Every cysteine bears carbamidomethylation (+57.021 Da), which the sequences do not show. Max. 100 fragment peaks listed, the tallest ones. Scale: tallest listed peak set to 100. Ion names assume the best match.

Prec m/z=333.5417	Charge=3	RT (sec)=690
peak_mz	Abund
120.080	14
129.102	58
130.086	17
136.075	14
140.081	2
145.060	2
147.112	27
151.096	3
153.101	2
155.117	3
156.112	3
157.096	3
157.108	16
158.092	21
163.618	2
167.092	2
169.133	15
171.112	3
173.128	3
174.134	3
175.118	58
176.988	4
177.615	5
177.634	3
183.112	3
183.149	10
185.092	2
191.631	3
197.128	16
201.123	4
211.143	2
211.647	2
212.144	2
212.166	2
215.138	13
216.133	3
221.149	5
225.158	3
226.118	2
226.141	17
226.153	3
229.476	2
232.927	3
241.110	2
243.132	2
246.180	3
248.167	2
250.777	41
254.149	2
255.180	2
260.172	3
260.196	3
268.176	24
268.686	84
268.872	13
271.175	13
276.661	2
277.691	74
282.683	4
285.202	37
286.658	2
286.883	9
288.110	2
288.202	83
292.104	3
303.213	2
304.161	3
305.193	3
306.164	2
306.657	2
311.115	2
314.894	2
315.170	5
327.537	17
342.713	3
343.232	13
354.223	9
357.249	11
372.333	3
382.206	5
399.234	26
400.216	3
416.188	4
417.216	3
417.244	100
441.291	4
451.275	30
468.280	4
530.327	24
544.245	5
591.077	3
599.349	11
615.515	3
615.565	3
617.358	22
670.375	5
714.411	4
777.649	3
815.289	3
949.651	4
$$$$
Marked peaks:
417.24  y3
288.20  y2
175.12  y1
285.20  b2
451.28  b4-H2O
399.23  y3-H2O
268.18  b2-NH3
530.33  y4
617.36  y5
158.09  y1-NH3
226.14  b4-H2O^2
327.54  precursor-H2O^3
157.11  y1-H2O
215.14  internal IE-CO
271.18  y2-NH3
599.35  y5-H2O
201.12  internal SI
714.41  y6
282.68  b5-H2O^2
400.22  y3-NH3
157.10  internal PS-CO
191.63  b3^2
183.11  internal SI-H2O
173.13  internal SI-CO
226.15  internal KP
185.09  internal PS
243.13  internal IE
ID: RKPSIELR, probability 99%
PTMs: none | Formula: C43H79N15O12 | Calculated mass: 997.6033 Da | Share of listed intensity explained: 48% | Bond coverage: 6 of 7 | Species: Saccharomyces cerevisiae | Measured neutral mass: 997.603 Da

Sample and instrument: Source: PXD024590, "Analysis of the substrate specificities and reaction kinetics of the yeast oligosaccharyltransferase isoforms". organism=Saccharomyces cerevisiae. Sample conditions: strain: BY4742 derivative; material: purified oligosaccharyltransferase complex; genotype: OST3 complex only (ost6 deletion, OST3 overexpression, OST4-1D4 tag); extract: tryptic peptides, EndoH deglycosylated. The protease used was trypsin. Which instrument and fragmentation? Q Exactive and HCD.